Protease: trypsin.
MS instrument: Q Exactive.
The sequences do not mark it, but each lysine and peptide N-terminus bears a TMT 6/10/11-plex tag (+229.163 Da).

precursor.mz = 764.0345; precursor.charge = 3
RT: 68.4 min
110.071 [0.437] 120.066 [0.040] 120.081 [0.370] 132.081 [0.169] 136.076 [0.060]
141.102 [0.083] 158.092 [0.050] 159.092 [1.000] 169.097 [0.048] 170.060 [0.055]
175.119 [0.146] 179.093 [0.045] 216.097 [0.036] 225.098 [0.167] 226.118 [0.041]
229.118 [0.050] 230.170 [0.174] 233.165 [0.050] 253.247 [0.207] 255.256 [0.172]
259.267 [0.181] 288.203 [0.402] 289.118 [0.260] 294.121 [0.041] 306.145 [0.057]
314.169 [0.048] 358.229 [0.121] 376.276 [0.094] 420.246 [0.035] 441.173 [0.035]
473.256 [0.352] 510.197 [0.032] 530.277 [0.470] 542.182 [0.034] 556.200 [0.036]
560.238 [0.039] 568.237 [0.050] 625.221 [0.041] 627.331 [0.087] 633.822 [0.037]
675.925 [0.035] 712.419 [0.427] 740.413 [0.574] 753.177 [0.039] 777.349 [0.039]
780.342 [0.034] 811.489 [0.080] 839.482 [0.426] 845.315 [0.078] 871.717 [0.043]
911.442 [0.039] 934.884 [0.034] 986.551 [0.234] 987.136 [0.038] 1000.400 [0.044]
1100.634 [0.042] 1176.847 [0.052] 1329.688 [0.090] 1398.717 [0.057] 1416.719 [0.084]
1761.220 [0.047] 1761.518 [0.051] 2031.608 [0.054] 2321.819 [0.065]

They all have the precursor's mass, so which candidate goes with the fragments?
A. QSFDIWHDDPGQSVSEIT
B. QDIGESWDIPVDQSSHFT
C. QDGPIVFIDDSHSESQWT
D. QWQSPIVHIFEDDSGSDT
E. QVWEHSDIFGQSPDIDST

Answer: C
Totals of matched b and y ions: 2 for A, 3 for B, 11 for C, 2 for D and 2 for E.

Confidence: very high, 99%
Explained peaks: imm(H) = 110.071 | y1 = 120.066 | imm(F) = 120.081 | imm(W) = 159.092 | int. SQ = 216.097 | int. SH = 225.098 | int. ID = 229.118 | cleaved tag = 230.170 | y2 = 306.145 | b1 = 358.229 | int. SHSE = 441.173 | b2 = 473.256 | b3 = 530.277 | b4 = 627.331 | a5 = 712.419 | b5 = 740.413 | a6 = 811.489 | b6 = 839.482 | b7 = 986.551 | b10 = 1329.688 | b11-H2O = 1398.717 | b11 = 1416.719